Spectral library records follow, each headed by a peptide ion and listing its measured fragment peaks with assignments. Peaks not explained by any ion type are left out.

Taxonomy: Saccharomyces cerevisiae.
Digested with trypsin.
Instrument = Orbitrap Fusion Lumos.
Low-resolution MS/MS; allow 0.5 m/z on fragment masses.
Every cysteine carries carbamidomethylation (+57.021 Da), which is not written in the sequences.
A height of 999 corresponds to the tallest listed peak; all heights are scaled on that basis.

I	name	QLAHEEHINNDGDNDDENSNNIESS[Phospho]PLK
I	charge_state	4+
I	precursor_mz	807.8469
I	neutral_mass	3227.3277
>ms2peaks
357.3; 999 "y3"
737.4; 634 "b13++"
909.6; 504 "b16++"
740.1; 453 "y6"
853.4; 403 "y7"
852.3; 385 "b15++"
147.1; 377 "y1"
611.2; 357 "y5"
214.2; 331 "a2"
869.3; 330 "y8-H3PO4 or y15-H2O++"
1168.5; 305 "y10"
358.5; 299 "y3 13C"
426.3; 287 "y4-H3PO4"
817.3; 273 "a7"
//
Probability correct: 90%
Other possibilities: QLAHEEHINNDGDNDDENSNNIES[Phospho]SPLK (5%)